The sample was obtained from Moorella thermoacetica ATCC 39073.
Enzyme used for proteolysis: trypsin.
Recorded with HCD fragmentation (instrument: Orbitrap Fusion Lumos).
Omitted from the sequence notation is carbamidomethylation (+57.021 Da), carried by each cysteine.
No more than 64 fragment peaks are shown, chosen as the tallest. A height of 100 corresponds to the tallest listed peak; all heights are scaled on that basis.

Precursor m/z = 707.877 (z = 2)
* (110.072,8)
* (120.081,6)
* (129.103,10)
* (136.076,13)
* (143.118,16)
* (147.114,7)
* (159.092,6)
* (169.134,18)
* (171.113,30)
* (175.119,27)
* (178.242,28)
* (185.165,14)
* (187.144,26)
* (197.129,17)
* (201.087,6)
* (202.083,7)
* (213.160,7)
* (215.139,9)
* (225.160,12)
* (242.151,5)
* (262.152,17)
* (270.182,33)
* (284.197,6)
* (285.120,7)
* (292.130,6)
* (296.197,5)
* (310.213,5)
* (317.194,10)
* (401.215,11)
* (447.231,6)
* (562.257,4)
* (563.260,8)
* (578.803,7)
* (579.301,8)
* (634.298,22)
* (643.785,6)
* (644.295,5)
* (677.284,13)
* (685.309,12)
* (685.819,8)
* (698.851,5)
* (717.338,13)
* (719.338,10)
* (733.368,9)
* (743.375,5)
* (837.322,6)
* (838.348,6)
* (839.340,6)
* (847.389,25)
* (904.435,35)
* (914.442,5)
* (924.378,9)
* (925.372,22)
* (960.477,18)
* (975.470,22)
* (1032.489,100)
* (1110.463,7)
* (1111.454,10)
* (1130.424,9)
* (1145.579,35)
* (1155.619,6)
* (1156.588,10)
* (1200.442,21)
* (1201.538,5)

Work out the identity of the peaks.
175.119  y1+
317.194  y3+
563.260  y5+
634.298  y6+
733.368  y7+
904.435  y9+
975.470  y10+
1032.489  y11+
1145.579  y12+
171.113  b2+
270.182  b3+
143.118  a2+
242.151  int(IGA)
284.197  int(AVI)

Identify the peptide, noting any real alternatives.
VAVIGAGNVAMDAAR (confidence 99%)

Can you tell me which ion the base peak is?
For m/z 1032.489, the assignment is y11+: the last 11 residues (GAGNVAMDAAR), charge 1+.

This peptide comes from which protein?
Sulfide dehydrogenase (Flavoprotein) subunit SudA (Moth_1517, Q2RIB3), residues 283 to 297; it is shared, with other genes numbering 1.